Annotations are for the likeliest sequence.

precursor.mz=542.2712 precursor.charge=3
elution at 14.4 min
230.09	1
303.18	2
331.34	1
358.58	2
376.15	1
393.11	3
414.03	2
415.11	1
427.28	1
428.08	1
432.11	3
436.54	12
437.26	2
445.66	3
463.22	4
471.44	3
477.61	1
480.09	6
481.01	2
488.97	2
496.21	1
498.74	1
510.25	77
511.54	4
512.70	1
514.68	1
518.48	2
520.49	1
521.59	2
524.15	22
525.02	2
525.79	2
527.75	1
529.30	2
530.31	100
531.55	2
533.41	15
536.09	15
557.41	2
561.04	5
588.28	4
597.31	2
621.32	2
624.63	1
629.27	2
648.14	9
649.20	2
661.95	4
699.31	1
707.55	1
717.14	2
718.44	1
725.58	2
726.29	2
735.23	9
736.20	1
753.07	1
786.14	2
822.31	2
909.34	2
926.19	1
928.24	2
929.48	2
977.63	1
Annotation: [(393.11, "b7-H2O++"), (432.11, "y3+"), (436.54, "b8-H2O++"), (445.66, "b8++"), (480.09, "b9-H2O++"), (524.15, "b10-H2O++ or b10-NH3++"), (530.31, "a4+"), (536.09, "precursor-H2O+++"), (561.04, "y4+"), (588.28, "b11-H2O++"), (648.14, "y5+"), (649.20, "y5+ iso1"), (661.95, "b12++"), (735.23, "y6+"), (736.20, "y6+ iso1"), (822.31, "y7+"), (909.34, "y8+")]
Rank 1: (+229.16)-LASGASSSSSEEQR, probability 0.90
Formula: C61[13C]4H110N19[15N]O28; Calculated monoisotopic mass: 1623.7903 Da; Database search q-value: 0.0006; Residues whose order the peaks leave open: L1-S6, Q13-R14

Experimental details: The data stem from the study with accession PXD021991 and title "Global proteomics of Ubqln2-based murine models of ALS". The study covers Homo sapiens and Mus musculus. Sample conditions: material: hippocampus; tmt channels: Ubqln2 knockout and wild type littermates mixed; method: TMT10-plex SPS-MS3, Orbitrap Fusion; fraction: 11. Protein cleavage by trypsin. Fragmented by CID. Fragments were measured at unit resolution, so match them within 0.5 m/z.